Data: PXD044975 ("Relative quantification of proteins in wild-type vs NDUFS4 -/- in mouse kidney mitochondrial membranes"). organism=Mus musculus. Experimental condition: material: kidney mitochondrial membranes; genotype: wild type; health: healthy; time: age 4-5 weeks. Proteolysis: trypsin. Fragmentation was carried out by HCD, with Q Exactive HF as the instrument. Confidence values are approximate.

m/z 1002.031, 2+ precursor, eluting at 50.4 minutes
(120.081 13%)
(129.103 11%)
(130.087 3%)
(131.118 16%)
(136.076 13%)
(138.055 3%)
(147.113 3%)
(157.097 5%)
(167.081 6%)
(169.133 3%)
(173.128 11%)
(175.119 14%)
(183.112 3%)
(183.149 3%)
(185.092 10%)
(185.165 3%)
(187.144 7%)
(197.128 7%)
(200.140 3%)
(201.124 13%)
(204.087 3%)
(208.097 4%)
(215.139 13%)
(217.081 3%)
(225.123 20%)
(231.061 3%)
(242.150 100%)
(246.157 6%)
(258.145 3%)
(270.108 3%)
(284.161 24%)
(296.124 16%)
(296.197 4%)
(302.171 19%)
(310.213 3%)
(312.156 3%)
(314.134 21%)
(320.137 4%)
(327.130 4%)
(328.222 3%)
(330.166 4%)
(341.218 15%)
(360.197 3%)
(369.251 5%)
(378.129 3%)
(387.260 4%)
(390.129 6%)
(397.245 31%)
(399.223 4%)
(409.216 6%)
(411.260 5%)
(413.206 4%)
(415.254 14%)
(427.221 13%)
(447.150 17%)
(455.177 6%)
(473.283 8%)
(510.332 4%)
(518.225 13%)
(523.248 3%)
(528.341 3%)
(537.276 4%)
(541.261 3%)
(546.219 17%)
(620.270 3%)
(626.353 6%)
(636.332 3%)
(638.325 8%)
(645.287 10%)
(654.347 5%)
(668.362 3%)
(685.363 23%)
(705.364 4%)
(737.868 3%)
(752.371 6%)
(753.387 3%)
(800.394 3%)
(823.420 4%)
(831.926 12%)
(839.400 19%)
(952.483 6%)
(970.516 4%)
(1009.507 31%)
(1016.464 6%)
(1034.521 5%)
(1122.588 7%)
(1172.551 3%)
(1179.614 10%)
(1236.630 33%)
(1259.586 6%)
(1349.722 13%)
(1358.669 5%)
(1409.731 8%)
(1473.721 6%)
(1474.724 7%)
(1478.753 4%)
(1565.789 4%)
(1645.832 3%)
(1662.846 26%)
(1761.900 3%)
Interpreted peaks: 175.119 (y1 +R), 246.157 (y2 +A), 409.216 (y3 +Y), 537.276 (y4 +Q), 638.325 (y5 +T), 752.371 (y6 +N), 839.400 (y7 +S), 952.483 (y8 +L), 1009.507 (y9 +G), 1122.588 (y10 +L), 1179.614 (y11 +G), 1236.630 (y12 +G), 1349.722 (y13 +L), 1478.753 (y14 +E), 1565.789 (y15 +S), 1662.846 (y16 +P), 831.926 (y16 2+), 1761.900 (y17 +V), 242.150 (b2 +LQ), 341.218 (b3 +V), 654.347 (b6 +PSE), 1645.832 (y16-NH3), 823.420 (y16-NH3 2+), 225.123 (b2-NH3), 636.332 (b6-H2O), 626.353 (a6), 157.097 (int(PS-CO)), 167.081 (int(PS-H2O)), 169.133 (int(VP-CO)), 173.128 (int(LS-CO)), 183.112 (int(LS-H2O)), 185.092 (int(PS)), 197.128 (int(VP)), 201.124 (int(LS)), 217.081 (int(SE)), 258.145 (int(GLS)), 284.161 (int(VPS)), 296.124 (int(PSE-H2O)), 312.156 (int(SEL-H2O)), 314.134 (int(PSE)), 330.166 (int(SEL)), 413.206 (int(VPSE)), 427.221 (int(PSEL)), 541.261 (int(PSELGG)), 136.076 (immonium Y)
Candidate: LQVPSELGGLGLSNTQYAR (99%)
Modified residues: none
Calculated mass: 2002.0484 Da
Source protein: Very long-chain specific acyl-CoA dehydrogenase, mitochondrial (Acadvl, P50544)
Measured neutral mass: 2002.047 Da
Cleavage: one end was not made by the enzyme